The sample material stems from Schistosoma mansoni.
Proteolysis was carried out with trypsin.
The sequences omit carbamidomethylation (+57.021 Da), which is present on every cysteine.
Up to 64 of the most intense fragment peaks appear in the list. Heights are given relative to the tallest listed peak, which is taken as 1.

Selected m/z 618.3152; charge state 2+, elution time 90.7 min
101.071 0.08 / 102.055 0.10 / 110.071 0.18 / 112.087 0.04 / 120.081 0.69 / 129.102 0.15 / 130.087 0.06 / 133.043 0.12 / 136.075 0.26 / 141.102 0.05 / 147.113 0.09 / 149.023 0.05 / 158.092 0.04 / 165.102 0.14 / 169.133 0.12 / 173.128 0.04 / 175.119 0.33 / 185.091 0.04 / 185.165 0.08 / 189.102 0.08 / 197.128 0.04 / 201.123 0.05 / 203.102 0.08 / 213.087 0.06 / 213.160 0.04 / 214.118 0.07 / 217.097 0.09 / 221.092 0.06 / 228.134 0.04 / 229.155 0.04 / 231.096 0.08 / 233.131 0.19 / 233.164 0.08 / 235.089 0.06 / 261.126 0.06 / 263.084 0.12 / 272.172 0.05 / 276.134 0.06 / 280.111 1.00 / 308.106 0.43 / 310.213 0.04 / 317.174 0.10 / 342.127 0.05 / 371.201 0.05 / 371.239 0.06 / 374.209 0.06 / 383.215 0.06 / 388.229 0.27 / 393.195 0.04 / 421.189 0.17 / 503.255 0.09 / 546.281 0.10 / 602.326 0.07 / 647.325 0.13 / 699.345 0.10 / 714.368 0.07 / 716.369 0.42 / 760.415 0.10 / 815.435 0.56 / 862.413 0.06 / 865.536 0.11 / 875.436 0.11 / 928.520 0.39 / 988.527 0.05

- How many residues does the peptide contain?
  It contains 10 residues.

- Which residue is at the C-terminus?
  Arginine [R].

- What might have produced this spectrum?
  CFIVNVDNVR, 99%

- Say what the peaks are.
  175.119 = y1, 388.229 = y3, 503.255 = y4, 602.326 = y5, 716.369 = y6, 815.435 = y7, 928.520 = y8, 308.106 = b2, 421.189 = b3, 158.092 = y1-17, 371.201 = y3-17, 699.345 = y6-17, 133.043 = a1, 280.111 = a2, 393.195 = a3, 185.165 = int(IV-28), 213.160 = int(IV), 214.118 = int(VN), 112.087 = R-17 immonium, 120.081 = F immonium

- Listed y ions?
  y1, y3, y4, y5, y6, y7 and y8.

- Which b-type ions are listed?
  b2 and b3.

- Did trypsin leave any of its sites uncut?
  No missed sites.

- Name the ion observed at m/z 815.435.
  It is y7 at m/z 815.435: the last 7 residues (VNVDNVR), charge 1+.